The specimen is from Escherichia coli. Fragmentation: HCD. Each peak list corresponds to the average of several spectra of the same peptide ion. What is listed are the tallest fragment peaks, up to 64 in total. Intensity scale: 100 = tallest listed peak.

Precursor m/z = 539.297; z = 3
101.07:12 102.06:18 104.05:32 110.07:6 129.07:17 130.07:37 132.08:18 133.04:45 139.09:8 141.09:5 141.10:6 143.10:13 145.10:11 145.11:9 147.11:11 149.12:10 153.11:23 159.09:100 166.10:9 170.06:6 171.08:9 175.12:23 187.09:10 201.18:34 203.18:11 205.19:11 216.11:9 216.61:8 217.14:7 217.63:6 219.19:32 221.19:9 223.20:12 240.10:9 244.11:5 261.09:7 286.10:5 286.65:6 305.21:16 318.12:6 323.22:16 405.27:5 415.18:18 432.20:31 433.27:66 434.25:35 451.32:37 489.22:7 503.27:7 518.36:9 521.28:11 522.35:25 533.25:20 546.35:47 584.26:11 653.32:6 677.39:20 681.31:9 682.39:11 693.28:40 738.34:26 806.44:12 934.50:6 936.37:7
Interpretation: (+304.21)-QLMEQC(+57.02)AK(+304.21)
ID confidence: near certain, 99%
Modifications: an iTRAQ 8-plex tag on the N-terminus, carbamidomethylation on C6 and an iTRAQ 8-plex tag on K8
Matched intensity: 31%
Cleavages seen: 7 of 7
Protein match: Succinate-semialdehyde dehydrogenase [NADP(+)] GabD (gabD, P25526)
Residues: 240-247
Fragment assignments: 451.32 (y1 +K(+304.21)), 522.35 (y2 +A), 433.27 (b1 +(+304.21)-Q), 546.35 (b2 +L), 677.39 (b3 +M), 806.44 (b4 +E), 934.50 (b5 +Q), 405.27 (a1), 518.36 (a2), 101.07 (Imm-Q), 102.06 (Imm-E), 104.05 (Imm-M), 133.04 (Imm-C(cam)), 305.21 (cleaved tag)